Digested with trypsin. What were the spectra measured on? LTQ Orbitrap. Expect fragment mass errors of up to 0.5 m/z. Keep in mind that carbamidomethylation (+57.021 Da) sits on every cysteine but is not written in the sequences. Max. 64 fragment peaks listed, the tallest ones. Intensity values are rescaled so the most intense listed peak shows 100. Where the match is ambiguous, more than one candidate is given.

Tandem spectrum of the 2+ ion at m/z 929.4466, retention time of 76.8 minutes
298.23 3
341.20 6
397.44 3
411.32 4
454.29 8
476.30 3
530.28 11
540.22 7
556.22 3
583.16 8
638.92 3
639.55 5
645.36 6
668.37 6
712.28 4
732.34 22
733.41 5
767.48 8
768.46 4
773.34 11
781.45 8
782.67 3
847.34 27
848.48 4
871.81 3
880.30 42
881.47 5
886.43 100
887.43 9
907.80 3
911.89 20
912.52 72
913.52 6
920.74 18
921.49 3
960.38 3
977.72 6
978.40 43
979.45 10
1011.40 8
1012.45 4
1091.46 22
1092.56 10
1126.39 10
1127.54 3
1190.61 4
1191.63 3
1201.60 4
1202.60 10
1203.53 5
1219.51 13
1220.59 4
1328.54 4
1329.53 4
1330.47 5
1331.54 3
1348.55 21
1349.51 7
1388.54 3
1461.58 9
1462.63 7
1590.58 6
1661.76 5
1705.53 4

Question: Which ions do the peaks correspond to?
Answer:
530.28 y4+
645.36 y5+
732.34 y6+
733.41 y6+ M+1
767.48 b7+
768.46 b7+ M+1
847.34 y7+
848.48 y7+ M+1
880.30 b8+ or y15++
920.74 precursor-H2O++
960.38 y8-H2O+
978.40 y8+
979.45 y8+ M+1
1011.40 b9+
1012.45 b9+ M+1
1091.46 y9+
1092.56 y9+ M+1
1126.39 b10+
1127.54 b10+ M+1
1201.60 y10-H2O+
1219.51 y10+
1220.59 y10+ M+1
1328.54 b12+
1330.47 y11-H2O+
1348.55 y11+
1349.51 y11+ M+1
1461.58 y12+
1462.63 y12+ M+1
1590.58 y13+
1661.76 y14+

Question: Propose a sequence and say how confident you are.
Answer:
- VPAELEQIMDSDTFEK(+6.02) | 99%

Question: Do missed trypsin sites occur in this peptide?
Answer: There are none.